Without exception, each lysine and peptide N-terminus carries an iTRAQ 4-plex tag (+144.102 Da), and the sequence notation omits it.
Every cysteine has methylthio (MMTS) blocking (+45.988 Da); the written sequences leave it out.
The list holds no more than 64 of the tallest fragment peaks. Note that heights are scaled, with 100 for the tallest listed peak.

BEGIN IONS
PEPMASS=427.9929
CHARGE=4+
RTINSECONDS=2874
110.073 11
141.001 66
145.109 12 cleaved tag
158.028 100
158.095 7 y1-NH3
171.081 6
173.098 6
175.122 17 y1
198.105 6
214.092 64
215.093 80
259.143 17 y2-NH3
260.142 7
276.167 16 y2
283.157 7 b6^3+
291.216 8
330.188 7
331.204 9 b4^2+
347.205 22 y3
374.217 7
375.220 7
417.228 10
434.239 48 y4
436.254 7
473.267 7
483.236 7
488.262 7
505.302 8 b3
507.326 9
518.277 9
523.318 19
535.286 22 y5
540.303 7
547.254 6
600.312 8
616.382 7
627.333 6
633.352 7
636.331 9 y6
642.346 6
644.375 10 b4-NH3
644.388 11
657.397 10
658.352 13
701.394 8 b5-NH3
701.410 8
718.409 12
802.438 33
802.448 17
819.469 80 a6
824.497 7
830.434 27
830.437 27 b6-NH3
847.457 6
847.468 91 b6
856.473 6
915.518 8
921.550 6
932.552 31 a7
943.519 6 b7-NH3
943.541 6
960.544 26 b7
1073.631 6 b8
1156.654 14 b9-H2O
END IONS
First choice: RGFRGEIITTSATR
Posterior probability: 99%
Modified residues: only the fixed ones | Error: -4.5 ppm | Matched intensity: 43% | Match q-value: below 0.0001 | Protein match: MBL fold metallo-hydrolase (DN052_09730, A0A2W1K1W4) | Position in protein: 76-89 | Neutral mass: 1707.942 Da | Residues whose order the peaks leave open: R1-F3, G5-E6

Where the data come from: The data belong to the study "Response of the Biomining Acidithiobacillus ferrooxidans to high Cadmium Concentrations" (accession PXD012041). The sample material stems from Acidithiobacillus ferrooxidans ATCC 53993. The sample: strain: ATCC 53993; material: cells; itraq mix: control (114), adapted to 100 mM CdSO4 (115), 60 min shock in 75 mM CdSO4 (116). Protease for the digest: trypsin. Analysis was carried out on TripleTOF 5600.